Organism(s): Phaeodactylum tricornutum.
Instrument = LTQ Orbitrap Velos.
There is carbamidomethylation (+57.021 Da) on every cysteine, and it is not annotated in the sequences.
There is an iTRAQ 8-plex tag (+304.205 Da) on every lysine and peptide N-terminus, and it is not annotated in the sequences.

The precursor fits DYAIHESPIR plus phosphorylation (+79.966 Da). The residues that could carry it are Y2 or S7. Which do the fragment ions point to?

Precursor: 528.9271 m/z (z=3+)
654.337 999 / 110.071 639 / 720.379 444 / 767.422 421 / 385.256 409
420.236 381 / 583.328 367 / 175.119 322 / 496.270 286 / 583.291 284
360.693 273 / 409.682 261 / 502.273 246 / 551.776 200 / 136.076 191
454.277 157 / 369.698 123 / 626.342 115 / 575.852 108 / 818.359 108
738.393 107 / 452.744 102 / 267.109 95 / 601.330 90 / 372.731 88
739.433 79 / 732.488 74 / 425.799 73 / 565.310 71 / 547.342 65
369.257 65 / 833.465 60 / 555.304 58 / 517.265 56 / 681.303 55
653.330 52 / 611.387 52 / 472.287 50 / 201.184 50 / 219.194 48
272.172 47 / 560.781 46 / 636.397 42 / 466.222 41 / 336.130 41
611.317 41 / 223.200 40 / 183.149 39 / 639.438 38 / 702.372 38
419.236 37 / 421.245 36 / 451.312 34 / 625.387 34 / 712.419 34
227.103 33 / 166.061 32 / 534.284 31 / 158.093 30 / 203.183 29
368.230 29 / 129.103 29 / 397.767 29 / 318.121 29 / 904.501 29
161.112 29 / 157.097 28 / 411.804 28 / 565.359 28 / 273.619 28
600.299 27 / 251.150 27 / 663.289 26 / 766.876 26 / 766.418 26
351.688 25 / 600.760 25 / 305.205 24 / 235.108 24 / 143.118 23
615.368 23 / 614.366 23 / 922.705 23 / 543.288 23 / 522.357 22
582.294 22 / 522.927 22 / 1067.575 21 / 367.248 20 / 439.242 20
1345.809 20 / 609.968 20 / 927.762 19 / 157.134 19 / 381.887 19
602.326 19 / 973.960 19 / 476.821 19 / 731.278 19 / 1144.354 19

The ions y6 2+ at 409.682, b3 at 654.337 and b4 at 767.422 fit S7 and not Y2. So it is S7: DYAIHES[Phospho]PIR.

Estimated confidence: 0.99
Peak identities: 110.071 immonium H; 136.076 immonium Y; 158.093 y1-NH3; 175.119 y1; 235.108 YA internal; 251.150 IH internal; 267.109 HE internal; 360.693 y6-H3PO4 2+; 367.248 y3-H2O; 368.230 y3-NH3; 385.256 y3; 409.682 y6 2+; 420.236 b1; 421.245 b1 iso1; 452.744 b5 2+; 454.277 y4-H3PO4; 466.222 y7 2+; 496.270 precursor-H3PO4 3+; 517.265 b6 2+; 522.927 precursor-H2O 3+; 534.284 y9-H3PO4 2+; 551.776 b7-H3PO4 2+; 555.304 a2; 583.291 b2; 583.328 y5-H3PO4; 600.299 b8-H3PO4 2+; 600.760 b7 2+; 626.342 a3; 654.337 b3; 663.289 y5-H2O; 681.303 y5; 720.379 y6-H3PO4; 739.433 a4; 767.422 b4; 818.359 y6; 833.465 y7-H3PO4; 904.501 b5; 1067.575 y9-H3PO4